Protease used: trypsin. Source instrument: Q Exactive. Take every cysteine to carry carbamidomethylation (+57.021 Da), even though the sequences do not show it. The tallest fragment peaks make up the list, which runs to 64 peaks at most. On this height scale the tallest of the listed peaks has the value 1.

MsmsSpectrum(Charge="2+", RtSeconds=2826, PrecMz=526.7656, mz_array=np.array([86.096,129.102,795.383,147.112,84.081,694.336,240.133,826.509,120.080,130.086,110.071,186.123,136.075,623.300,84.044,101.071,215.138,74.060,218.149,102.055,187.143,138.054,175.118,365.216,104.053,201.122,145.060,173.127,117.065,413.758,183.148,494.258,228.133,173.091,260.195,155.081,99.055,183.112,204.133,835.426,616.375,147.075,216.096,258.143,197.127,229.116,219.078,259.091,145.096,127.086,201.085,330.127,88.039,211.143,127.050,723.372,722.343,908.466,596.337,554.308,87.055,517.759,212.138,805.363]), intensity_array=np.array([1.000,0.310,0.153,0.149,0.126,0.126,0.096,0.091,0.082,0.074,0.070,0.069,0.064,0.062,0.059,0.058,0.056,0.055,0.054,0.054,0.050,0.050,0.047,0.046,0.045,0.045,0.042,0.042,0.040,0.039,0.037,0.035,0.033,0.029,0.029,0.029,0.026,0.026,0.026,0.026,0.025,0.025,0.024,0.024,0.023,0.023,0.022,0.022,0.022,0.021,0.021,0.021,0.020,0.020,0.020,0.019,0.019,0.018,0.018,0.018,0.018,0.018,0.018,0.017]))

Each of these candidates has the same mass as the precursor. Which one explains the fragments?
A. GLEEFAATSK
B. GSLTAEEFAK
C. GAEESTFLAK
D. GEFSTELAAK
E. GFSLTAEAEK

Option B.

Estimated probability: 0.99
Peaks accounted for:
| m/z | ion |
|---|---|
| 147.112 | y1 |
| 218.149 | y2 |
| 365.216 | y3 |
| 494.258 | y4 |
| 623.300 | y5 |
| 694.336 | y6 |
| 795.383 | y7 |
| 908.466 | y8 |
| 145.060 | b2 |
| 258.143 | b3 |
| 129.102 | y1-H2O |
| 130.086 | y1-NH3 |
| 201.122 | y2-NH3 |
| 127.050 | b2-H2O |
| 240.133 | b3-H2O |
| 117.065 | a2 |
| 517.759 | precursor-H2O^2 |
| 145.096 | internal TA-CO |
| 155.081 | internal TA-H2O |
| 173.091 | internal TA |
| 187.143 | internal LT-CO |
| 197.127 | internal LT-H2O |
| 201.085 | internal AE |
| 215.138 | internal LT |
| 259.091 | internal EE |
| 330.127 | internal AEE |
| 74.060 | immonium T |
| 84.044 | immonium E-H2O |
| 84.081 | immonium K-NH3 |
| 86.096 | immonium L/I |
| 102.055 | immonium E |
| 120.080 | immonium F |